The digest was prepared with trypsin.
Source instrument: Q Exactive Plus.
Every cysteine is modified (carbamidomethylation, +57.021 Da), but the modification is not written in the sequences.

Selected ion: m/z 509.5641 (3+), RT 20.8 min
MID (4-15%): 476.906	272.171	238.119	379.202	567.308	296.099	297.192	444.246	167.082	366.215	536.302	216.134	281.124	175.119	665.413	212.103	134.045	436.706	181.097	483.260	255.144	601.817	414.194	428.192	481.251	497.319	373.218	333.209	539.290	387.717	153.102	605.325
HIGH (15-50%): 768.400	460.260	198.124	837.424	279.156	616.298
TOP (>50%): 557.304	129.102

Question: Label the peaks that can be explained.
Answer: y1 +R = 175.12; y2 +P = 272.17; y3 +T = 373.22; y5 +PS = 557.30; y5++ = 279.16; y7 +PN = 768.40; y11++ = 616.30; b2 +KS[+79.9663] = 296.10; y2-NH3 = 255.14; y5-H2O = 539.29; y8-H3PO4 = 837.42; y9-H3PO4++ = 483.26; y11-H3PO4++ = 567.31; b2-H3PO4 = 198.12; b4-H3PO4 = 366.22; b8-H3PO4++ = 436.71; parent-H3PO4+++ = 476.91; internal PN = 212.10; internal PAK = 297.19

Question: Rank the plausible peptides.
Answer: KS[+79.9663]PAKS[+79.9663]PNPSTPR (prob. 0.99)

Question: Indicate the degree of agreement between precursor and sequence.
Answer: By calculation the m/z is 509.5637, which means an error of +0.9 ppm.

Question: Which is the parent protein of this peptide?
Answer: Ribosomal L1 domain-containing protein 1 (RSL1D1, O76021), residues 391 to 403.

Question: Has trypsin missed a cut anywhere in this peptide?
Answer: The chain stayed uncut after K1 and K5, which makes 2.

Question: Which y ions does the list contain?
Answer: y1, y2, y3, y5, y7 and y11.